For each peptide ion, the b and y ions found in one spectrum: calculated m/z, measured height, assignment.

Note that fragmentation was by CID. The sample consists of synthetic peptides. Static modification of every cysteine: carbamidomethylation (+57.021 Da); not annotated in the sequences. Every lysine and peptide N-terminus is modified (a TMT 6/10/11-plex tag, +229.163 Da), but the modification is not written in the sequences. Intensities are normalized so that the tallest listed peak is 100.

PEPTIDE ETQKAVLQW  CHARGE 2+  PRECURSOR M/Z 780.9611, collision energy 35
BEGIN PEAKS
[333.156, 1] <y2>
[359.213, 7] <b1>
[446.240, 1] <y3>
[460.260, 3] <b2>
[473.292, 11] <b4 2+>
[508.811, 33] <b5 2+>
[545.308, 5] <y4>
[558.345, 80] <b6 2+>
[588.319, 3] <b3>
[614.887, 85] <b7 2+>
[616.345, 2] <y5>
[678.916, 100] <b8 2+>
[945.577, 5] <b4>
[973.603, 4] <y6>
[1016.614, 7] <b5>
[1101.662, 2] <y7>
[1115.682, 14] <b6>
[1202.709, 9] <y8>
[1228.767, 13] <b7>
END PEAKS

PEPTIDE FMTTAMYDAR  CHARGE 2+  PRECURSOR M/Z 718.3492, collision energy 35
BEGIN PEAKS
[246.156, 49] <y2>
[377.239, 9] <b1>
[508.279, 8] <b2>
[524.246, 1] <y4>
[609.327, 5] <b3>
[655.287, 2] <y5>
[710.374, 4] <b4>
[726.324, 2] <y6>
[781.412, 14] <b5>
[827.372, 4] <y7>
[912.452, 15] <b6>
[928.419, 10] <y8>
[1059.460, 13] <y9>
[1075.515, 7] <b7>
[1190.542, 100] <b8>
[1261.579, 4] <b9>
END PEAKS

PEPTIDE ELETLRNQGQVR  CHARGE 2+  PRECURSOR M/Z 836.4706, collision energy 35
BEGIN PEAKS
[274.187, 1] <y2>
[359.213, 14] <b1>
[459.267, 5] <y4>
[472.297, 11] <b2>
[485.781, 2] <y8 2+>
[486.290, 1] <b6 2+>
[536.305, 14] <y9 2+>
[543.311, 2] <b7 2+>
[587.326, 7] <y5>
[600.826, 2] <y10 2+>
[601.339, 26] <b3>
[607.341, 3] <b8 2+>
[635.851, 6] <b9 2+>
[657.368, 100] <y11 2+>
[699.881, 20] <b10 2+>
[701.369, 20] <y6>
[702.387, 13] <b4>
[749.415, 37] <b11 2+>
[815.471, 46] <b5>
[857.470, 2] <y7>
[970.554, 4] <y8>
[971.572, 10] <b6>
[1071.602, 12] <y9>
[1085.615, 9] <b7>
[1200.644, 2] <y10>
[1213.674, 3] <b8>
[1270.695, 4] <b9>
[1313.728, 2] <y11>
[1398.754, 4] <b10>
[1497.822, 23] <b11>
END PEAKS

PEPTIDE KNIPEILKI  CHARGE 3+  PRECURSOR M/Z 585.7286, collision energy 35
BEGIN PEAKS
[294.218, 6] <b1 2+>
[351.239, 48] <b2 2+>
[407.781, 100] <b3 2+>
[456.308, 3] <b4 2+>
[471.315, 10] <y6 2+>
[489.360, 20] <y2>
[520.829, 53] <b5 2+>
[527.857, 2] <y7 2+>
[577.371, 18] <b6 2+>
[602.444, 20] <y3>
[633.913, 14] <b7 2+>
[701.471, 7] <b2>
[715.528, 17] <y4>
[814.555, 13] <b3>
[844.570, 6] <y5>
[941.623, 72] <y6>
[1040.651, 2] <b5>
[1054.707, 1] <y7>
[1153.734, 2] <b6>
[1168.750, 2] <y8>
[1266.819, 1] <b7>
END PEAKS

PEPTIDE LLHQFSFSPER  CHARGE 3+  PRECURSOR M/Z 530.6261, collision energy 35
BEGIN PEAKS
[175.119, 4] <y1>
[343.254, 4] <b1>
[361.232, 3] <b4 2+>
[361.677, 100] <y6 2+>
[401.214, 13] <y3>
[434.766, 2] <b5 2+>
[435.211, 46] <y7 2+>
[456.338, 21] <b2>
[488.246, 20] <y4>
[499.241, 11] <y8 2+>
[551.816, 3] <b7 2+>
[567.770, 1] <y9 2+>
[593.397, 57] <b3>
[595.332, 9] <b8 2+>
[635.315, 21] <y5>
[708.380, 11] <b10 2+>
[721.456, 3] <b4>
[722.347, 46] <y6>
[869.415, 32] <y7>
[997.474, 2] <y8>
END PEAKS

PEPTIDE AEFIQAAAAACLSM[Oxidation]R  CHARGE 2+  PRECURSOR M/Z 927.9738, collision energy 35
BEGIN PEAKS
[301.207, 9] <b1>
[409.186, 2] <y3>
[430.250, 42] <b2>
[522.270, 2] <y4>
[577.318, 53] <b3>
[682.301, 10] <y5>
[690.402, 57] <b4>
[713.352, 1] <y13 2+>
[753.338, 16] <y6>
[818.461, 57] <b5>
[824.375, 18] <y7>
[889.498, 54] <b6>
[895.412, 100] <y8>
[960.535, 49] <b7>
[966.450, 25] <y9>
[1031.572, 44] <b8>
[1037.487, 25] <y10>
[1102.609, 59] <b9>
[1165.545, 32] <y11>
[1173.646, 27] <b10>
[1278.629, 17] <y12>
[1333.677, 8] <b11>
[1425.698, 17] <y13>
[1446.761, 8] <b12>
[1533.793, 5] <b13>
[1554.740, 8] <y14>
[1680.829, 2] <b14>
END PEAKS

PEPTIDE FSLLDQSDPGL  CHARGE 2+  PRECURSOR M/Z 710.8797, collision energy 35
BEGIN PEAKS
[286.176, 58] <y3>
[377.239, 2] <b1>
[401.203, 7] <y4>
[464.271, 1] <b2>
[488.235, 3] <y5>
[577.355, 3] <b3>
[616.294, 8] <y6>
[690.439, 14] <b4>
[731.321, 9] <y7>
[805.466, 4] <b5>
[844.405, 2] <y8>
[933.524, 7] <b6>
[1020.556, 9] <b7>
[1044.521, 2] <y10>
[1135.583, 100] <b8>
[1289.657, 1] <b10>
END PEAKS

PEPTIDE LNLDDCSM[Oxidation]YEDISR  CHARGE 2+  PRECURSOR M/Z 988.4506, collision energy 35
BEGIN PEAKS
[375.235, 29] <y3>
[490.262, 14] <y4>
[685.408, 86] <b4>
[800.435, 100] <b5>
[1176.466, 43] <y9>
[1291.493, 43] <y10>
[1601.666, 14] <b11>
END PEAKS

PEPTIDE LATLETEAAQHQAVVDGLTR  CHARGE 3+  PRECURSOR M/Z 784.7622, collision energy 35
BEGIN PEAKS
[276.167, 1] <y2>
[343.254, 8] <b1>
[380.222, 4] <y7 2+>
[389.251, 2] <y3>
[414.291, 6] <b2>
[415.740, 2] <y8 2+>
[446.272, 78] <y4>
[479.769, 2] <y9 2+>
[515.339, 11] <b3>
[548.299, 27] <y10 2+>
[561.299, 15] <y5>
[612.328, 3] <y11 2+>
[628.423, 20] <b4>
[647.847, 12] <y12 2+>
[660.367, 32] <y6>
[683.365, 29] <y13 2+>
[697.878, 15] <b11 2+>
[747.887, 12] <y14 2+>
[757.466, 44] <b5>
[759.436, 41] <y7>
[761.907, 100] <b12 2+>
[797.425, 40] <b13 2+>
[798.410, 13] <y15 2+>
[830.473, 75] <y8>
[846.960, 44] <b14 2+>
[858.513, 8] <b6>
[862.932, 4] <y16 2+>
[896.494, 17] <b15 2+>
[919.474, 3] <y17 2+>
[954.007, 82] <b16 2+>
[958.532, 54] <y9>
[969.998, 5] <y18 2+>
[982.518, 14] <b17 2+>
[987.556, 33] <b7>
[1005.516, 12] <y19 2+>
[1039.060, 8] <b18 2+>
[1058.593, 20] <b8>
[1089.584, 9] <b19 2+>
[1095.591, 34] <y10>
[1129.630, 21] <b9>
[1223.649, 6] <y11>
[1257.689, 36] <b10>
[1294.686, 3] <y12>
[1365.723, 2] <y13>
[1394.748, 3] <b11>
END PEAKS